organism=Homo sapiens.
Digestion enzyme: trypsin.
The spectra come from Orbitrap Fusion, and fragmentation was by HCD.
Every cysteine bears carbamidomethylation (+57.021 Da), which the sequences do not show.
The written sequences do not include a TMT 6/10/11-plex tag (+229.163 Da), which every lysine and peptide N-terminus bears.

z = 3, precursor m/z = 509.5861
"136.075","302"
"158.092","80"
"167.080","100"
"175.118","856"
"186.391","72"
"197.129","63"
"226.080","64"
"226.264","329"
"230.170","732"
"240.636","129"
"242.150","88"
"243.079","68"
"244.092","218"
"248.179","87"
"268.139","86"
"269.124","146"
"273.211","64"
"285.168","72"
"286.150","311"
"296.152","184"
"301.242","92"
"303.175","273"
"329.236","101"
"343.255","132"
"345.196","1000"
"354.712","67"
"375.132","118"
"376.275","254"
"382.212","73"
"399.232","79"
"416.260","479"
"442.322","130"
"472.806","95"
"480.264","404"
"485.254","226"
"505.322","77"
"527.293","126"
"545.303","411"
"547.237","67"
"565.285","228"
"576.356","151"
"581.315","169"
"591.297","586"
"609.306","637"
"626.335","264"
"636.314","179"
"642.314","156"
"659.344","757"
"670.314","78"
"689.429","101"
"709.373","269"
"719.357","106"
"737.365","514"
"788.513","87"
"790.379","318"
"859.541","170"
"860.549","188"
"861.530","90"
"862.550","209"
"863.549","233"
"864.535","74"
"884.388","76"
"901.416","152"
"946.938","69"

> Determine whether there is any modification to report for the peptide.
No reportable modification.

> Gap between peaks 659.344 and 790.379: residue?
The two peaks differ by 131.035; this matches methionine (M), residue mass 131.040.

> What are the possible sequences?
DYTQMNELQR - 0.99

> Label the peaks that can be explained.
136.075 imm Y, 158.092 y1-NH3, 175.118 y1, 226.080 internal NE-H2O, 230.170 cleaved tag, 242.150 internal LQ, 244.092 internal NE, 285.168 y2-H2O, 286.150 y2-NH3, 303.175 y2, 345.196 b1, 375.132 internal MNE, 399.232 y3-NH3, 416.260 y3, 480.264 a2, 527.293 y4-H2O, 545.303 y4, 581.315 a3, 591.297 b3-H2O, 609.306 b3, 642.314 y5-NH3, 659.344 y5, 709.373 a4, 719.357 b4-H2O, 737.365 b4, 790.379 y6, 901.416 y7-NH3

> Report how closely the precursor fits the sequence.
Taking 509.5872 as the calculated m/z, the error equals -2.2 ppm.